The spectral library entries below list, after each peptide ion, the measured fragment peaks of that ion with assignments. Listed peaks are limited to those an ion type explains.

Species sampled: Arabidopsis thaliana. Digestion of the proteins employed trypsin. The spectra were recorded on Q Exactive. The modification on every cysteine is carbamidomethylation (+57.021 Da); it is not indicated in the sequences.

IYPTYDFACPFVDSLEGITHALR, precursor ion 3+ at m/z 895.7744
120.0820 / 24% "F immonium", 133.0440 / 16% "C(cam) immonium", 136.0760 / 96% "Y immonium", 171.1130 / 35% "int. GI", 175.1200 / 23% "y1+", 181.0980 / 23% "int. PT-H2O", 199.1090 / 36% "int. PT", 217.1340 / 41% "int. PF-CO",
245.1300 / 25% "int. PF", 249.1610 / 82% "a2+", 277.1560 / 23% "b2+", 288.2040 / 12% "y2+", 334.1410 / 11% "int. DFA", 344.1610 / 17% "int. YPT-H2O", 359.2410 / 22% "y3+", 362.1740 / 14% "int. YPT",
380.1460 / 12% "int. TYD", 384.2310 / 11% "y7++", 405.1610 / 14% "int. CPF", 477.2000 / 65% "int. PTYD", 496.3010 / 29% "y4+", 597.3520 / 61% "y5+", 624.2690 / 17% "int. PTYDF", 695.3060 / 25% "int. PTYDFA",
710.4350 / 15% "y6+", 767.4560 / 100% "y7+", 777.9210 / 50% "y14++", 857.9360 / 24% "y15++", 1009.5840 / 23% "y9+", 1096.6169 / 47% "y10+", 1211.6440 / 80% "y11+", 1310.7130 / 30% "y12+",
1554.8380 / 71% "y14+", 1714.8660 / 13% "y15+"
Certainty: 99%

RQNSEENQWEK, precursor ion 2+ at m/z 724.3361
129.1030 / 48% "y1-H2O+", 130.0870 / 34% "y1-NH3+", 147.1140 / 54% "y1+", 159.0930 / 85% "W immonium", 243.1100 / 7% "int. QN", 244.0960 / 7% "int. EN", 258.1470 / 59% "y2-H2O+", 276.1560 / 34% "y2+",
316.1330 / 7% "int. WE", 399.2140 / 6% "b3+", 429.6910 / 7% "b7++", 462.2360 / 32% "y3+", 493.7220 / 16% "b8++", 615.2870 / 32% "b5+", 704.3420 / 7% "y5+", 715.3320 / 8% "precursor-H2O++",
715.8210 / 42% "precursor-NH3++", 744.3290 / 42% "b6+", 858.3770 / 38% "b7+", 958.4360 / 32% "a8+", 969.4150 / 8% "b8-NH3+", 986.4320 / 100% "b8+", 1144.5100 / 36% "a9+", 1172.5060 / 45% "b9+",
1274.5480 / 7% "y10-NH3+", 1301.5551 / 43% "b10+"
Certainty: 99%

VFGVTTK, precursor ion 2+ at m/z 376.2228
120.0820 / 100% "F immonium", 129.1030 / 37% "y1-H2O+", 130.0870 / 14% "y1-NH3+", 147.1140 / 27% "y1+", 157.0980 / 6% "int. GV", 219.1500 / 53% "a2+", 230.1510 / 6% "y2-H2O+", 247.1440 / 5% "b2+",
248.1620 / 29% "y2+", 258.1460 / 4% "int. GVT", 349.2100 / 34% "y3+", 505.3020 / 68% "y5+", 652.3710 / 52% "y6+"
Certainty: 98%

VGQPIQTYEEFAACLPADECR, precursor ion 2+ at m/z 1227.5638
175.1200 / 9% "y1+", 183.1500 / 21% "int. PI-CO", 211.1450 / 11% "int. PI", 285.1570 / 16% "b3+", 335.1510 / 13% "y2+", 339.2050 / 35% "int. QPI", 440.2510 / 9% "int. PIQT", 464.1940 / 27% "y3+",
495.2950 / 9% "b5+", 579.2210 / 7% "y4+", 623.3530 / 8% "b6+", 724.4080 / 3% "b7+", 747.3130 / 100% "y6+", 860.3960 / 24% "y7+", 1020.4290 / 35% "y8+", 1091.4670 / 42% "y9+",
1162.5070 / 33% "y10+", 1309.5790 / 29% "y11+", 1438.6210 / 20% "y12+", 1567.6660 / 27% "y13+", 1730.7230 / 23% "y14+", 1942.7970 / 6% "y16-NH3+", 1959.8199 / 14% "y16+"
Certainty: 99%

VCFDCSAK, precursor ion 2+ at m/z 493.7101
120.0820 / 20% "F immonium", 129.1030 / 44% "y1-H2O+", 130.0870 / 23% "y1-NH3+", 133.0440 / 19% "C(cam) immonium", 147.1140 / 33% "y1+", 200.1410 / 9% "y2-H2O+", 218.1510 / 46% "y2+", 232.1130 / 15% "a2+",
260.1080 / 22% "b2+", 305.1840 / 17% "y3+", 423.1360 / 18% "int. CFD", 444.1740 / 10% "y7++", 465.2160 / 44% "y4+", 580.2430 / 45% "y5+", 727.3130 / 100% "y6+", 870.3200 / 6% "y7-NH3+",
887.3430 / 61% "y7+"
Certainty: 99%

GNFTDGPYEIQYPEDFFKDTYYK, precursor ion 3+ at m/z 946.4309
120.0820 / 100% "F immonium", 129.1040 / 10% "y1-H2O+", 136.0770 / 42% "Y immonium", 147.1140 / 11% "y1+", 155.0460 / 21% "b2-NH3+", 155.0820 / 7% "int. GP", 172.0730 / 66% "b2+", 233.1290 / 22% "int. PY-CO",
242.1520 / 7% "int. IQ", 249.1250 / 7% "int. FT", 261.1260 / 9% "int. PY", 270.1090 / 7% "int. DGP", 291.1490 / 8% "a3+", 310.1780 / 9% "y2+", 319.1430 / 12% "b3+", 390.1680 / 24% "int. PYE",
447.1920 / 19% "int. GPYE", 473.2430 / 7% "y3+", 726.8400 / 29% "y11++", 817.4170 / 8% "y6+", 1111.5389 / 10% "y8+", 1123.5229 / 11% "y17++", 1209.5360 / 8% "y19++", 1226.5620 / 8% "y9+",
1452.6740 / 94% "y11+", 1615.7230 / 29% "y12+", 1726.7920 / 10% "y13-NH3+"
Certainty: 99%